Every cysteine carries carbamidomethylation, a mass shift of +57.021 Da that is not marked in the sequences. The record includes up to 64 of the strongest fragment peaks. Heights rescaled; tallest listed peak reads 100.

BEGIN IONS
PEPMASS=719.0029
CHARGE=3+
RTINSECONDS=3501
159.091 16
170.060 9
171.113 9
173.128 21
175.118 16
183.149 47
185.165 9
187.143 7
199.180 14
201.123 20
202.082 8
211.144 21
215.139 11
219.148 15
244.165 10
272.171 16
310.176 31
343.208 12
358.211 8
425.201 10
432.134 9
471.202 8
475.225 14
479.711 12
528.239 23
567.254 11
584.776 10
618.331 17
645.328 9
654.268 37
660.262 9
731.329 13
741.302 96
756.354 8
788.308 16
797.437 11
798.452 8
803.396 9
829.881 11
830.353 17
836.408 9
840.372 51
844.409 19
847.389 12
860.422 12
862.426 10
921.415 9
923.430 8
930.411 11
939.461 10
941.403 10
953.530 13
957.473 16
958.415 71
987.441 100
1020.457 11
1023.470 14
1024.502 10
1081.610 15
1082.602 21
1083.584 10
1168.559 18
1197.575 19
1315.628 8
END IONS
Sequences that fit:
  GICFHSQQPIFVSGGDDYK [secure, 99%]
PTMs: only the fixed ones
Formula: C96H139N25O30S
Precursor error: +1.3 ppm
Share of listed intensity explained: 53%
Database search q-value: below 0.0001
Source protein: Coatomer subunit alpha (A0A7M7H8T3)
Species: Nasonia vitripennis
Measured neutral mass: 2153.987 Da
Residues whose order the peaks leave open: G1-I2, C3-Q7, G14-D16, Y18-K19
Assigned peaks: {"171.113": "b2", "183.149": "internal-PI-CO", "202.082": "internal-SGG", "211.144": "internal-PI", "310.176": "y2", "358.211": "internal-PIF", "425.201": "y3", "471.202": "b8-NH3 2+", "479.711": "b8 2+", "528.239": "b9 2+", "584.776": "b10 2+", "654.268": "y6", "741.302": "y7", "830.353": "b7", "840.372": "y8", "941.403": "b8-NH3", "958.415": "b8", "987.441": "y9", "1168.559": "b10", "1197.575": "y11", "1315.628": "b11"}

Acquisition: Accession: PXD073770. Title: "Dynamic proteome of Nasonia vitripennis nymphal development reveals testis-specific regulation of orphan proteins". The specimen is from Nasonia vitripennis. Protease: trypsin. MS used: Q Exactive HF.